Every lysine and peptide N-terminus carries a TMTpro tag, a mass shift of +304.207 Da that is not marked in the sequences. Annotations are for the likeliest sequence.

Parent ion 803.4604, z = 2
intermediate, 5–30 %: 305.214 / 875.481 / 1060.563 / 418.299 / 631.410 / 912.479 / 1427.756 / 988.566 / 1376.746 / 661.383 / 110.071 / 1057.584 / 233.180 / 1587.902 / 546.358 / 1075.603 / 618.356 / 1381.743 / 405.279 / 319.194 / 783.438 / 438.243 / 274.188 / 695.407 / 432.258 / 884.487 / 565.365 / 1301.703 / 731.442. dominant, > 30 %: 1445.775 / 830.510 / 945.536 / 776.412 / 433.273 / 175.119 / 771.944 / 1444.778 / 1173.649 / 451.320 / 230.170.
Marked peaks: 175.12 y1 +R; 274.19 y2 +V; 432.26 y4 +AS; 618.36 y6 +SV; 731.44 y7 +L; 830.51 y8 +V; 945.54 y9 +D; 1060.56 y10 +D; 1173.65 y11 +I; 433.27 b1 +Q; 546.36 b2 +I; 661.38 b3 +D; 776.41 b4 +D; 875.48 b5 +V; 988.57 b6 +L; 1075.60 b7 +S; 1057.58 b7-H2O; 405.28 a1; 305.21 tag ion
First choice: QIDDVLSVASVR
Match probability: 99%
Theoretical neutral mass: 1604.9058 Da
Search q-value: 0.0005
Protein match: Aldo-keto reductase family 1 member A1 (Akr1a1, Q9JII6)
Taxon: Mus musculus
Residues whose order the peaks leave open: A9-S10

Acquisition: The biological source of the sample is Mus musculus. Sample details: strain: C57BL/6J; genotype: wild type; mixed in run: ages 6, 15, 24 and 30 months. The sample was digested using trypsin. The mass spectrometer used for acquisition was Orbitrap Fusion Lumos.